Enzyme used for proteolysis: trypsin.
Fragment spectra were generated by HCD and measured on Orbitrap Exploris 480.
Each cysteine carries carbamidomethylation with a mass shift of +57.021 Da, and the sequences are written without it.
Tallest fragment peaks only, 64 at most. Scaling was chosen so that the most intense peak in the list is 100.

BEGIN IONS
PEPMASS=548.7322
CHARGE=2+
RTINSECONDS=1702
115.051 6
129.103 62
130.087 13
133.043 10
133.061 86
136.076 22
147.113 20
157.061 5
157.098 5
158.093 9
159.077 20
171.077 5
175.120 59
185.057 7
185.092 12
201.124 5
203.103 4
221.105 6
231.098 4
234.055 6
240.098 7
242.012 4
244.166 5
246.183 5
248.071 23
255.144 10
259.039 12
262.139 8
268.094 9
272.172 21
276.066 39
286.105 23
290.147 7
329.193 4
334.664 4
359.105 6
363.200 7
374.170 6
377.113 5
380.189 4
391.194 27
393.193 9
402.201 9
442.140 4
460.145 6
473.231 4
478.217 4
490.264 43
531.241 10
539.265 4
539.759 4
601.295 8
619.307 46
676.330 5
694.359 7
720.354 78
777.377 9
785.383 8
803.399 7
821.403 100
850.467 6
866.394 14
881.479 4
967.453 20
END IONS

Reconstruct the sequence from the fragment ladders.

In neutral form, the 2+ precursor at m/z 548.7322 has a mass of 1095.450 Da.

From the C-terminus, the y series, with water plus one proton (19.018) as its origin:
y1 175.120: +156.102 = R
y2 290.147: +115.027 = D
y3 391.194: +101.047 = T
y4 490.264: +99.070 = V
y5 619.307: +129.043 = E
y6 720.354: +101.047 = T
y7 821.403: +101.049 = T
Whole peptide (MH+) minus the last y ion: 275.05 = a gap that may be C(+57.02) + D (this step gives no order)

b-ion series, N-terminus onward, starting at 1.007 (a proton):
b2 276.066: +275.059 = a gap that may be C(+57.02) + D (this step gives no order)
b3 377.113: +101.047 = T

So far the sequence reads [275.059]TTEVTDR, with masses in place of the unread parts.

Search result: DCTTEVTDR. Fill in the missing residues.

275.059 Da is DC(+57.02), whose residues add up to 275.058.
Its calculated mass is 1095.450 Da, and the precursor gives 1095.450.

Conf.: 0.99
Fragment matches:
175.120: y1
290.147: y2
391.194: y3
490.264: y4
619.307: y5
720.354: y6
821.403: y7
276.066: b2
377.113: b3
158.093: y1-NH3
374.170: y3-NH3
601.295: y5-H2O
803.399: y7-H2O
402.201: y7-H2O(2+)
359.105: b3-H2O
248.071: a2
185.092: int TT-H2O
201.124: int VT
203.103: int TT
231.098: int TE
133.043: immonium C(cam)